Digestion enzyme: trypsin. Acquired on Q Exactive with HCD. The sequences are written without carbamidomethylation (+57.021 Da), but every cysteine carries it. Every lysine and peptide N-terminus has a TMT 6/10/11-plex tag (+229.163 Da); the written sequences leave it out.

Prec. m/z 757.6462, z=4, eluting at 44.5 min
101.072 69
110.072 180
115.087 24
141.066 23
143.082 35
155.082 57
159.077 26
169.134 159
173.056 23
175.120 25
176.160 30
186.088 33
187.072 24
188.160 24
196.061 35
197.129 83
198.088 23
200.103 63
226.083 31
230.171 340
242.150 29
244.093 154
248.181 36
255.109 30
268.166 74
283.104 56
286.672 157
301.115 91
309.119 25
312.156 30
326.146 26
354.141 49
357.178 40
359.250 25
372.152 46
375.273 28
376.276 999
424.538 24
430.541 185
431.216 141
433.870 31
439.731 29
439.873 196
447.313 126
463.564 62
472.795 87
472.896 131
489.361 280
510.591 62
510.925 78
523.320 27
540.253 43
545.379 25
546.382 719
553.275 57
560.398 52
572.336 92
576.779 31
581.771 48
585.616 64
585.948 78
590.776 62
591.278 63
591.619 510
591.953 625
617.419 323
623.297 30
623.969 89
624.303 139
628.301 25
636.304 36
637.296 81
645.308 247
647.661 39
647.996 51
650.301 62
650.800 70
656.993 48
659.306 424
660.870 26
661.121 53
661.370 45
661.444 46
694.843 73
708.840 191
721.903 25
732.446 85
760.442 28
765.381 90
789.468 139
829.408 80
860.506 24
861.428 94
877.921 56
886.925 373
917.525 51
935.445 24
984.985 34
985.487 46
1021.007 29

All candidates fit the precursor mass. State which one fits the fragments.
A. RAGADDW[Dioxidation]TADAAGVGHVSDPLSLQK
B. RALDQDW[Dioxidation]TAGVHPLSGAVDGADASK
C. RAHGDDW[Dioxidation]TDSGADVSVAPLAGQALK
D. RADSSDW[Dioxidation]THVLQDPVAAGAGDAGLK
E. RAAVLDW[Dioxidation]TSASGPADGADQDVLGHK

D

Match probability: 0.90
What each peak is:
376.276,y1
546.382,y3
591.953,b13³⁺+i
591.619,b13³⁺
659.306,b9²⁺
886.925,b13²⁺
230.171,cleaved tag
617.419,y4
489.361,y2
439.873,b9³⁺
708.840,b10²⁺
110.072,immonium H
169.134,internal PV-CO
286.672,b3²⁺
244.093,internal QD
431.216,b6²⁺
624.303,b14³⁺+i
789.468,y6
472.896,b10³⁺
861.428,b6
572.336,b3
301.115,internal GAGD
765.381,b11²⁺
623.969,b14³⁺
732.446,y5
197.129,internal PV
829.408,b12²⁺
510.925,b11³⁺+i
268.166,internal PVA
650.800,b9-H2O²⁺+i
101.072,immonium Q
200.103,internal AAG
591.278,b8²⁺+i
510.591,b11³⁺
590.776,b8²⁺
650.301,b9-H2O²⁺
553.275,b12³⁺
877.921,b13-H2O²⁺
917.525,y8
656.993,b15³⁺
581.771,b8-H2O²⁺
985.487,b15²⁺+i
540.253,b7²⁺
357.178,internal LQD
143.082,internal AA
984.985,b15²⁺
186.088,internal GAG
312.156,internal DPV
242.150,internal LQ
159.077,internal AD-CO
359.250,y1-NH3
187.072,internal AD
935.445,b14²⁺
860.506,y7
115.087,internal AA-CO
173.056,internal GD